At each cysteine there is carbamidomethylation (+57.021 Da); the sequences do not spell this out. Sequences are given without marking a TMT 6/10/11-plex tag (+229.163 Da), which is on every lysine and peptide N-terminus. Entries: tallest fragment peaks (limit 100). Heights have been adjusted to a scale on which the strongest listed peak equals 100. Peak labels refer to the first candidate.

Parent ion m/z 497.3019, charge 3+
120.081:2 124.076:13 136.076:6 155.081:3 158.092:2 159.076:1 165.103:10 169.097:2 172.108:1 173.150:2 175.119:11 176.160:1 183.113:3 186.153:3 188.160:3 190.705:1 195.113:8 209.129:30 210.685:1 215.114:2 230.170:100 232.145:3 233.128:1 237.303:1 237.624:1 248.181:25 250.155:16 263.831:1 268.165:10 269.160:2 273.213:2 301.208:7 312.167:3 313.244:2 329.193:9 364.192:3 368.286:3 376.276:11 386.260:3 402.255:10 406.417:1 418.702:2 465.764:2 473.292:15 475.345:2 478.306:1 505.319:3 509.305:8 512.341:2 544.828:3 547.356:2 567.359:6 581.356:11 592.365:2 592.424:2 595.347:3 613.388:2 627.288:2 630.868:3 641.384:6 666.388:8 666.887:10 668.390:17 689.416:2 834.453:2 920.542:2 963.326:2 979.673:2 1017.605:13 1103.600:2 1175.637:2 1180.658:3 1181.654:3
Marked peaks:
ion	m/z
cleaved tag	230.17
b3	473.29
y7	1017.61
y1	175.12
b7++	581.36
b2	402.26
y3++	165.10
y3	329.19
y7++	509.31
b1	301.21
b5	641.38
imm(Y)	136.08
y3-NH3	312.17
y9++	595.35
y8++	544.83
a1	273.21
a5	613.39
int. KPG	512.34
y1-NH3	158.09
int. PAYK	689.42
y2-NH3	215.11
int. AYK	592.37
Likeliest peptide: ATAPAYKPGR
Certainty: firm
Close rivals: none
Formula: C62[13C]8H114N16[15N]2O17 | Share of listed intensity explained: 49% | Backbone bonds with an ion: 6 of 9 | Protein: Biorientation of chromosomes in cell division protein 1-like 1 (BOD1L1, Q8NFC6) | Precursor neutral mass: 1488.884 Da | Residues the ladder does not order: P4-A5, Y6-K7, P8-G9

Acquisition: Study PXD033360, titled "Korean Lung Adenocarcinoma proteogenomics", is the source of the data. Sampled organism(s): Homo sapiens. Recorded for this sample: material: lung tissue; clinical group: never-smoker lung adenocarcinoma without EGFR or ALK alteration; extract: tryptic peptides, high-pH reversed-phase fraction, global proteome; fraction: 12. The protease used was trypsin. Acquisition details: instrument Q Exactive, fragmentation HCD.